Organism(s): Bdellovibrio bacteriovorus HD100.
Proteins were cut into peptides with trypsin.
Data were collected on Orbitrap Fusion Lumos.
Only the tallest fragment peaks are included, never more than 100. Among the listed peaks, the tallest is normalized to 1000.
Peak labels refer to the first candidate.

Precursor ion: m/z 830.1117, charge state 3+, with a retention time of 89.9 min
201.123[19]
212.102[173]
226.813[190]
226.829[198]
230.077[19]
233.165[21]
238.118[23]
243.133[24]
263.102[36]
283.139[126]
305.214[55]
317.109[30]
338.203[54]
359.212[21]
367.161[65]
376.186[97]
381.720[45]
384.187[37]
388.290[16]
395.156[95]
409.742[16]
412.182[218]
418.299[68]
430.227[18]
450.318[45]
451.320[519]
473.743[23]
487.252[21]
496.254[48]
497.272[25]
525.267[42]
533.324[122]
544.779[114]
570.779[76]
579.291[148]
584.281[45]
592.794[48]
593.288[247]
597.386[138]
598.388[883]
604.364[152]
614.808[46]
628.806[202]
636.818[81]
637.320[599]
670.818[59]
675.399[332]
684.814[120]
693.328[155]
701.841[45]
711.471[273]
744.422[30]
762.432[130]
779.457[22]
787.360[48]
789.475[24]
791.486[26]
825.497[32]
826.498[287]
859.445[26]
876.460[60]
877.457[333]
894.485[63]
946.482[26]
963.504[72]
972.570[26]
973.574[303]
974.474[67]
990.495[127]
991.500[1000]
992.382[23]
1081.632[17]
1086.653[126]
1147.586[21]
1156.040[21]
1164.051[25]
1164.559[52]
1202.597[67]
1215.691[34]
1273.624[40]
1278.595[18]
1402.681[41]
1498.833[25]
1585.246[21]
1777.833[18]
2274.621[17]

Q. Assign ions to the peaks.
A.
y1 +K[TMTpro]	451.32
y2 +F	598.39
y3 +I	711.47
y4 +D	826.50
y5 +F	973.57
y6 +L	1086.65
y7 +E	1215.69
b1 +[TMTpro]-L	418.30
b2 +D	533.32
b3 +A	604.36
b4 +A	675.40
b5 +S	762.43
b6 +D	877.46
b7 +N	991.50
b9 +PN	1202.60
b10 +A	1273.62
b11 +E	1402.68
b5-H2O	744.42
b6-H2O	859.45
b7-NH3	974.47
a7	963.50
int NP	212.10
int DN	230.08
int EL	243.13
int FD	263.10
int PNA	283.14
int SDN	317.11
int LFD	376.19
int PNAE	412.18
int PNAEL	525.27
cleaved tag	305.21

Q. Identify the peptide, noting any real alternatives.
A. [TMTpro]-LDAASDNPNAELFDIFK[TMTpro]
ID confidence: near certain

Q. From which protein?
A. Signal peptidase I (lepB, Q6MPJ9), residues 118 to 134.